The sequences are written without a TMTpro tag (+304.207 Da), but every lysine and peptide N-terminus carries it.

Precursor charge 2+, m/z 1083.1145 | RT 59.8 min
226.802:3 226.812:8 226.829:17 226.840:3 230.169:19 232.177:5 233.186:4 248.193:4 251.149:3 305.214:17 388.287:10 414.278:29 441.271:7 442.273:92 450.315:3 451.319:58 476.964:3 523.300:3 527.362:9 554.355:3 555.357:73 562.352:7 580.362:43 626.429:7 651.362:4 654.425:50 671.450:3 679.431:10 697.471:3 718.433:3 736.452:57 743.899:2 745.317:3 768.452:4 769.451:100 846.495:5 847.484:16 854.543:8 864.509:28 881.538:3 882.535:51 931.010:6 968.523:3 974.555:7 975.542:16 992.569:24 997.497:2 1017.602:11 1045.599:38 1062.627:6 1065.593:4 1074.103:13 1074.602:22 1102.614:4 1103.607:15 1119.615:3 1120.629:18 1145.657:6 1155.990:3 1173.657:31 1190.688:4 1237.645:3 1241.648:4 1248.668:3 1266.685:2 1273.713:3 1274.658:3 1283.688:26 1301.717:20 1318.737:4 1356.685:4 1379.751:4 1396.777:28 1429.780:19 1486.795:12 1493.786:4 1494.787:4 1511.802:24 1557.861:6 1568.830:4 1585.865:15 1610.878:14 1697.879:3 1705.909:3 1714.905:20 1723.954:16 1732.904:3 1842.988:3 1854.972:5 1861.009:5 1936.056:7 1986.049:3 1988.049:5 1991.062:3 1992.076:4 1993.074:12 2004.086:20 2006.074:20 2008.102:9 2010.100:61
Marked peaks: 451.319 is y1 +K; 580.362 is y2 +E; 679.431 is y3 +V; 736.452 is y4 +G; 864.509 is y5 +Q; 992.569 is y6 +Q; 1120.629 is y7 +Q; 1283.688 is y8 +Y; 1396.777 is y9 +L; 1511.802 is y10 +D; 1610.878 is y11 +V; 1723.954 is y12 +L; 442.273 is b1 +H; 555.357 is b2 +L; 654.425 is b3 +V; 769.451 is b4 +D; 882.535 is b5 +L; 1045.599 is b6 +Y; 523.300 is b6++; 1173.657 is b7 +Q; 1301.717 is b8 +Q; 651.362 is b8++; 1429.780 is b9 +Q; 1486.795 is b10 +G; 743.899 is b10++; 1585.865 is b11 +V; 1714.905 is b12 +E; 562.352 is y2-H2O; 846.495 is y5-H2O; 847.484 is y5-NH3; 974.555 is y6-H2O; 975.542 is y6-NH3; 1102.614 is y7-H2O; 1103.607 is y7-NH3; 1379.751 is y9-NH3; 1493.786 is y10-H2O; 1494.787 is y10-NH3; 1568.830 is b11-NH3; 1697.879 is b12-NH3; 414.278 is a1; 527.362 is a2; 626.429 is a3; 854.543 is a5; 1017.602 is a6; 1145.657 is a7; 1273.713 is a8; 1557.861 is a11; 1074.103 is prec-H2O++; 1074.602 is prec-NH3++; 441.271 is int(LVDL); 305.214 is tag ion
Matches:
- HLVDLYQQQGVEK, probability 0.99
Precursor error: +0.3 ppm
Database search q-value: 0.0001
Neutral mass: 2164.214 Da
Order not shown by the fragments: none

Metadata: Protein cleavage by trypsin. Instrument used: Orbitrap Fusion Lumos.